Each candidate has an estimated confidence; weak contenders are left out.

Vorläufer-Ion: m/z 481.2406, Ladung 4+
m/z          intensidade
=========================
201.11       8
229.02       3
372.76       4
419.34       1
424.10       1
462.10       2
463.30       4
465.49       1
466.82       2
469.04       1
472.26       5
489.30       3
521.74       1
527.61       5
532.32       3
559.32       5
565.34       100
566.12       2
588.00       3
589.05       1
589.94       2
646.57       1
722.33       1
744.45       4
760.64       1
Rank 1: DFYSNLPNIIDNNNLR
Probability: 0.60
Peaks accounted for: no ion series assigned

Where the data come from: The sample originates from Staphylococcus aureus subsp. aureus str. Newman. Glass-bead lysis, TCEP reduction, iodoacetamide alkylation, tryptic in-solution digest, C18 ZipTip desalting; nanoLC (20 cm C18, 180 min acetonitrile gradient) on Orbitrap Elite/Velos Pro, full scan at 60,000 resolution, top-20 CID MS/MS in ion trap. Recorded for this sample: strain: Newman; material: cells; medium: chemically defined medium without methionine; treatment: methionine addition after methionine deprivation; dose: 10 mM methionine. Cleavage enzyme: trypsin. Fragment m/z values are accurate only to about 0.5.